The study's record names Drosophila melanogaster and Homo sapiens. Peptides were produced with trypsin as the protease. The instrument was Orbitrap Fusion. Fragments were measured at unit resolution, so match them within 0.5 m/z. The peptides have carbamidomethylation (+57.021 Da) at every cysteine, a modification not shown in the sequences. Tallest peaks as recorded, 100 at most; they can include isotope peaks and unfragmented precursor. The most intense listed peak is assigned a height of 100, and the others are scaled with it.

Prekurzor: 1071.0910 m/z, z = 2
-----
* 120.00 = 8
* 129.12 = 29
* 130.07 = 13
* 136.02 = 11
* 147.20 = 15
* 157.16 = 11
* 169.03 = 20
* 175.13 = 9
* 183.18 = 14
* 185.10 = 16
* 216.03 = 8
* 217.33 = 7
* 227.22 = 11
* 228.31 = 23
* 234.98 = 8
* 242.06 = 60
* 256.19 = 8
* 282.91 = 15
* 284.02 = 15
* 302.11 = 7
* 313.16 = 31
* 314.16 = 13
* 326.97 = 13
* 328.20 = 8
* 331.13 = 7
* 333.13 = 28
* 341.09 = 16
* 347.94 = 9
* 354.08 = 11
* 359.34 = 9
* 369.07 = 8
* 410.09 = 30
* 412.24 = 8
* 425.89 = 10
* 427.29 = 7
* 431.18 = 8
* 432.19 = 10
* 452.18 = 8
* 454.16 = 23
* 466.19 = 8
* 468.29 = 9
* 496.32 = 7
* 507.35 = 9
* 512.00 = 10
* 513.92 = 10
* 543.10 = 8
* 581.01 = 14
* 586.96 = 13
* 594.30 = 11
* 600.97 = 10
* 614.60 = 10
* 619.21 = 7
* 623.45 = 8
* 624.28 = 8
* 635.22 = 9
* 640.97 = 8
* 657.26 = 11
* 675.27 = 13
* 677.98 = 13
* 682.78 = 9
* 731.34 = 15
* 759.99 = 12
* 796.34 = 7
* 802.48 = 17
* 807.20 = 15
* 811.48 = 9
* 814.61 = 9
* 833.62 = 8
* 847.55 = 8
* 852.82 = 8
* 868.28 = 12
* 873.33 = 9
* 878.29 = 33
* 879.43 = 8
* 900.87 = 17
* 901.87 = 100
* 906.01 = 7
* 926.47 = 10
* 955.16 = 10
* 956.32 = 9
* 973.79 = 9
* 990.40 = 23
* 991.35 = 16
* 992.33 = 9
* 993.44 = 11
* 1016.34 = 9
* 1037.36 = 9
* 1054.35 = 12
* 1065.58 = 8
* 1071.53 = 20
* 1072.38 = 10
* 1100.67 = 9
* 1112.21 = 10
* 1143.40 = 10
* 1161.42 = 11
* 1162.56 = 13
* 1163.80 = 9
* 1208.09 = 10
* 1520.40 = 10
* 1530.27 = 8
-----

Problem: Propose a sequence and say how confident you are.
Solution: ALGVPALQDDGLIFLWVTGR
Confidence in the match: 99%

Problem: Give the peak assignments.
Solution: F immonium = 120.00 | y1 = 175.13 | b2 = 185.10 | b3 = 242.06 | a4 = 313.16 | y3 = 333.13 | b4 = 341.09 | y4 = 432.19 | a7 = 594.30 | y6 = 731.34 | y7 = 878.29 | y7 isotope = 879.43 | y16^2 = 900.87 | b11 = 1037.36

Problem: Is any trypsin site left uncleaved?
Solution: Zero.

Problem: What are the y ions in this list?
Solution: y1, y3, y4, y6, y7 and y16.

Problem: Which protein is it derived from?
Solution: N(6)-adenosine-methyltransferase MT-A70-like protein (Mettl3, Q9VCE6, Drosophila melanogaster), residues 434 to 453.